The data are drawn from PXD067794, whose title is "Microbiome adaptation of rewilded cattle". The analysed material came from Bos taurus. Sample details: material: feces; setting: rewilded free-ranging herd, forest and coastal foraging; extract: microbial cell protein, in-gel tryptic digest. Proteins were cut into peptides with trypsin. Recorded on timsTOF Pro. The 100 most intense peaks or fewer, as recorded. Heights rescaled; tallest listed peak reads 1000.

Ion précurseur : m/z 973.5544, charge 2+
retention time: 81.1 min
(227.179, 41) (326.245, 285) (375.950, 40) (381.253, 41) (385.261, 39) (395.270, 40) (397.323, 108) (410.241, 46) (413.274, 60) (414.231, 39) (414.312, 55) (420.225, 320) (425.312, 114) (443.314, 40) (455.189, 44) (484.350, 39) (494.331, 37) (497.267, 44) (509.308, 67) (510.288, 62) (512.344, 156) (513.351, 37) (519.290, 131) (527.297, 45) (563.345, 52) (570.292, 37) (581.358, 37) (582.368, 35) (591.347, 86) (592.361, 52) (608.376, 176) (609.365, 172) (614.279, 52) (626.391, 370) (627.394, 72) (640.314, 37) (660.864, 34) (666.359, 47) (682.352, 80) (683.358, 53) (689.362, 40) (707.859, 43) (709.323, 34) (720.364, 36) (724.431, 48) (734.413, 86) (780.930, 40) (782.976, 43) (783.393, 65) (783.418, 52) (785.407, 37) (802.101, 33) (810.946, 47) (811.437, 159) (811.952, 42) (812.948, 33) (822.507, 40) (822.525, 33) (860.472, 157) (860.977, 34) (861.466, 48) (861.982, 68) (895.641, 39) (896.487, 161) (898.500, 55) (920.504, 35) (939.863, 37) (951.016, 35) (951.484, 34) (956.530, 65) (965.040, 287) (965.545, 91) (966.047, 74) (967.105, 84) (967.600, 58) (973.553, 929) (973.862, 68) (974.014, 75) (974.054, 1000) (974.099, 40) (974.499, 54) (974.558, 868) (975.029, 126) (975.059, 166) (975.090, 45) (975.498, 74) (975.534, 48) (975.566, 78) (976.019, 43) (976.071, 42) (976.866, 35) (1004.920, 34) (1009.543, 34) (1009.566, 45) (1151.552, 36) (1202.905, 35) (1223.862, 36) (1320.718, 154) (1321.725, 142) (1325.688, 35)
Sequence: LLVVSNPVDILTYVAW[Oxidation]K
How sure: 0.35
Could also be: LIVVSNPVDILTYVAW[Oxidation]K, 0.35
I/L variants: identical fragment masses.
Observed mass: 1945.094 Da
Interpreted peaks (first sequence):
mz,ion
227.18,b2
326.25,b3
420.23,y3
425.31,b4
484.35,a5
494.33,b5-H2O
512.34,b5
513.35,b5 13C
519.29,y4
608.38,b6-H2O
609.37,b6-NH3
626.39,b6
627.39,b6 13C
660.86,y11 2+
682.35,y5
683.36,y5 13C
783.39,y6
810.95,y14 2+
822.51,b8
860.47,y15 2+
860.98,y15 2+ 13C
896.49,y7
920.50,b9-NH3
965.04,p-NH3 2+
965.55,p-NH3 2+ 13C
966.05,p-NH3 2+ 13C2
973.55,p 2+
974.05,p 2+ 13C
974.56,p 2+ 13C2
975.06,p 2+ 13C3
1009.57,y8
1320.72,y11
1321.73,y11 13C